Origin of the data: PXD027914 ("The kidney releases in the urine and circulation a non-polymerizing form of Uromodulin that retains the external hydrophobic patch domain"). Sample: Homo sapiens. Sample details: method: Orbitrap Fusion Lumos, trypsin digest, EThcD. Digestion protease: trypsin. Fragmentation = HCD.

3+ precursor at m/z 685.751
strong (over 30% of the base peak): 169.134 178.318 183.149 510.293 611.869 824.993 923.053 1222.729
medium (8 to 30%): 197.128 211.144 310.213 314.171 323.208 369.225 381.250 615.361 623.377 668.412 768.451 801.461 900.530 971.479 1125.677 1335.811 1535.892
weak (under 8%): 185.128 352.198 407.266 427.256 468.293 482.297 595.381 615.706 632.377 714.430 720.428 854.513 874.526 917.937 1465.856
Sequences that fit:
1) PLPVIAELPPKVSVFVPPR - 0.99
Mods: none; Molecular formula: C100H163N23O23; Intensity explained: 90%; Neutral mass: 2054.231 Da; Specificity: one end was not made by the enzyme; Order taken from the database: P1-L2, A6-E7, P10-K11, P17-R19
Peak assignments: 169.134 int PV-CO, 183.149 a2, 185.128 int IA, 197.128 int PV, 211.144 b2, 310.213 int LPV, 314.171 int IAE, 323.208 int PPK, 352.198 y3-NH3, 369.225 y3, 381.250 int PVIA, 407.266 b4, 427.256 int IAEL, 468.293 y4, 510.293 int PVIAE, 611.869 y11(2+), 615.361 y5, 615.706 y17(3+), 623.377 int PVIAEL, 668.412 y12(2+), 714.430 y6, 720.428 b7, 768.451 y14(2+), 801.461 y7, 824.993 y15(2+), 874.526 y16(2+), 900.530 y8, 923.053 y17(2+), 1125.677 y10, 1222.729 y11, 1335.811 y12, 1535.892 y14